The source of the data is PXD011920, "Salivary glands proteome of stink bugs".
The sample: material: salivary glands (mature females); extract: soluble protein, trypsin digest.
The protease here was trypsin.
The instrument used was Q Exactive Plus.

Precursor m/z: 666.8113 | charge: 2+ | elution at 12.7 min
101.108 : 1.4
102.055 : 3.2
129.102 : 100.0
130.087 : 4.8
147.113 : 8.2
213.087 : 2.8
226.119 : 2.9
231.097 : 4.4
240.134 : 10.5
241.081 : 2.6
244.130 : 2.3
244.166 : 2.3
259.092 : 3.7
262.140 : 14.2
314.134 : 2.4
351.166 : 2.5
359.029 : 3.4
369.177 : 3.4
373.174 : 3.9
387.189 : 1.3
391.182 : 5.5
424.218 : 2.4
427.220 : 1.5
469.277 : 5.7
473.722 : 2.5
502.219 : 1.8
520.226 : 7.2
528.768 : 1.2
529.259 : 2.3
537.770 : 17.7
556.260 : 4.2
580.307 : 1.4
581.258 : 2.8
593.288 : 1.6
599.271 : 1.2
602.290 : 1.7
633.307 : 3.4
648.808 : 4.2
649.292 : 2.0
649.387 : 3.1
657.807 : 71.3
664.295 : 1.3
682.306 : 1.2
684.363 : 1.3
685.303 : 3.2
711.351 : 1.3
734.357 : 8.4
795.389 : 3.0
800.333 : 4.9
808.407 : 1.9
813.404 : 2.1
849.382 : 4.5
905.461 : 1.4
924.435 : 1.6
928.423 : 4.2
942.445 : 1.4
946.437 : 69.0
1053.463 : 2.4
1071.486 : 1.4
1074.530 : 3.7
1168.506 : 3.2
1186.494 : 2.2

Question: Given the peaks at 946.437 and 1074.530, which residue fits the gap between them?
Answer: The gap is 128.093, which matches lysine (K), residue mass 128.095.

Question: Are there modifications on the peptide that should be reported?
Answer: The answer is no.

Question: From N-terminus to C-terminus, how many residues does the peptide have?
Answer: Its length is 11 residues.

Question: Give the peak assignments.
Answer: 101.108 = imm(K), 102.055 = a1, 129.102 = y1-H2O, 130.087 = y1-NH3, 147.113 = y1, 213.087 = int PD, 231.097 = a2, 241.081 = b2-H2O, 244.130 = y2-H2O, 259.092 = b2, 262.140 = y2, 314.134 = int PDT, 369.177 = b3-H2O, 373.174 = y3-H2O, 387.189 = b3, 391.182 = y3, 427.220 = int PDTI, 473.722 = y8 2+, 502.219 = y4-H2O, 520.226 = y4, 528.768 = y9-H2O 2+, 529.259 = y9-NH3 2+, 537.770 = y9 2+, 556.260 = int PDTIE, 581.258 = b5-H2O, 593.288 = y10-H2O 2+, 599.271 = b5, 602.290 = y10 2+, 633.307 = y5, 657.807 = precursor-H2O 2+, 682.306 = b6-H2O, 685.303 = int PDTIEE, 734.357 = y6, 795.389 = b7-H2O, 813.404 = b7, 849.382 = y7, 924.435 = b8-H2O, 928.423 = y8-H2O, 942.445 = b8, 946.437 = y8, 1071.486 = b9, 1074.530 = y9, 1168.506 = b10-H2O

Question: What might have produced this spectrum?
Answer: EEKPDTIEEDK
Reliability: 99%
Other possibilities: n/a

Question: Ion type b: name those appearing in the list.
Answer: b2, b3, b5, b7, b8 and b9.

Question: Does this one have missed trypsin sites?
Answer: None present.

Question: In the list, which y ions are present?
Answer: y1, y2, y3, y4, y5, y6, y7, y8, y9 and y10.